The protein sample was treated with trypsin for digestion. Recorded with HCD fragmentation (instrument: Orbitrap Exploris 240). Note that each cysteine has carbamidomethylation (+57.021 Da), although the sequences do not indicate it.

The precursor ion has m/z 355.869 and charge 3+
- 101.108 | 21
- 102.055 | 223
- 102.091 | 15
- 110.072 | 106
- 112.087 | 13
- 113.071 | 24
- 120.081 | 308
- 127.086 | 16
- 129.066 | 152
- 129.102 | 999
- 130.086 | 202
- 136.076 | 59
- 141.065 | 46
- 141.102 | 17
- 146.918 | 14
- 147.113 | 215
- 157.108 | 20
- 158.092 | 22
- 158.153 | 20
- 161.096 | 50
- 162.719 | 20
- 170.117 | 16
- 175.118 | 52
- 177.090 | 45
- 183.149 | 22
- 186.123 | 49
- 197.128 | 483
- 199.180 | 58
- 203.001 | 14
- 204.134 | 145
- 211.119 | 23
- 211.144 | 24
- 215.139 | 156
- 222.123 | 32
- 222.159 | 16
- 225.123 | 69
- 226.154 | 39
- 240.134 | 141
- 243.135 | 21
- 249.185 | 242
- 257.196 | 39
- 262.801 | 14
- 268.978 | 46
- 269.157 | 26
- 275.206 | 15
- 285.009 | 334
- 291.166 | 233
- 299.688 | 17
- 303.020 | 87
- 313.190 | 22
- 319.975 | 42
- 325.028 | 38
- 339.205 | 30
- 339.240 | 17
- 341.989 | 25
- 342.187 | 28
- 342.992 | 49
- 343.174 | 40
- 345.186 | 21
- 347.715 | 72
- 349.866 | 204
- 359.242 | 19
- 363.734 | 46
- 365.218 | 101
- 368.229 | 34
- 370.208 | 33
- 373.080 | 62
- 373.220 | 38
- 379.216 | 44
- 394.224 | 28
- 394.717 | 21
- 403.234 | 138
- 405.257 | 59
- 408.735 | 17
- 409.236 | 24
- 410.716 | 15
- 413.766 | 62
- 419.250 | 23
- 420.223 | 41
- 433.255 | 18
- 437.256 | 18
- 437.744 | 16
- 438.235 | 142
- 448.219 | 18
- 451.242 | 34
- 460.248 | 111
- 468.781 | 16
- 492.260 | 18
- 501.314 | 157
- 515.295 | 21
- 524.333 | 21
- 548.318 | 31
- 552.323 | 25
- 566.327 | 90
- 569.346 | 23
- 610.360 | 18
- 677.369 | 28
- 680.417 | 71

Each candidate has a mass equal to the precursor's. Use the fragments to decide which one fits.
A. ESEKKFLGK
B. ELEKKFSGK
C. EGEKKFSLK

B fits best. Series b and y, matched ions: 4 for A, 9 for B and 3 for C.

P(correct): 99%
Annotation: 147.113: y1 +K, 204.134: y2 +G, 291.166: y3 +S, 438.235: y4 +F, 566.327: y5 +K, 347.715: y6++ +K, 468.781: y8++ +LE, 243.135: b2 +EL, 460.248: b8++, 129.102: y1-H2O, 130.086: y1-NH3, 186.123: y2-H2O, 420.223: y4-H2O, 548.318: y5-H2O, 339.205: y6-NH3++, 403.234: y7-H2O++, 225.123: b2-H2O, 610.360: b5-H2O, 379.216: b6-H2O++, 451.242: b8-H2O++, 102.055: a1, 215.139: a2, 349.866: precursor-H2O+++, 101.108: imm(K), 120.081: imm(F)